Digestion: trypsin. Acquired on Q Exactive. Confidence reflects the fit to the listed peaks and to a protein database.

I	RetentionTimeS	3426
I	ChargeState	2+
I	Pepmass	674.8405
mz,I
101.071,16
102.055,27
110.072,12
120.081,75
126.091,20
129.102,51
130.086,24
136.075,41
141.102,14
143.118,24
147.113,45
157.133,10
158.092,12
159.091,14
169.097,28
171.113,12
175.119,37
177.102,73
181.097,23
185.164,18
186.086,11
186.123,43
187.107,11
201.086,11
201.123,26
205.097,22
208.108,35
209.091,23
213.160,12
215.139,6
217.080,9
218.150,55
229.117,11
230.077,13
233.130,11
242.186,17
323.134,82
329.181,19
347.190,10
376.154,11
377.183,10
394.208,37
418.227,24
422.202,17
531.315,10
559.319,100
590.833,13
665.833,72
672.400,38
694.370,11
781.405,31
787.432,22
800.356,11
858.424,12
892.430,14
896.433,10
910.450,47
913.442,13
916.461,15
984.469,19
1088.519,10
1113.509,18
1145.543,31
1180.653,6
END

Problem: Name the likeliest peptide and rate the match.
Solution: QPNVESYLAEAK - 99%

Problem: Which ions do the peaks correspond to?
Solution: a1 at 101.071, Imm-E at 102.055, y1-H2O at 129.102, y1-NH3 at 130.086, Imm-Y at 136.075, y1 at 147.113, AE internal at 201.086, y2-NH3 at 201.123, b2-H2O at 208.108, b2-NH3 at 209.091, ES internal at 217.080, y2 at 218.150, VE internal at 229.117, b3-NH3 at 323.134, y3-H2O at 329.181, y3 at 347.190, y4 at 418.227, b4-NH3 at 422.202, y5 at 531.315, precursor-H2O^2+ at 665.833, y6 at 694.370, y7 at 781.405, b7-H2O at 800.356, y8-H2O at 892.430, y8 at 910.450, b8-H2O at 913.442, b9-H2O at 984.469, b10-H2O at 1113.509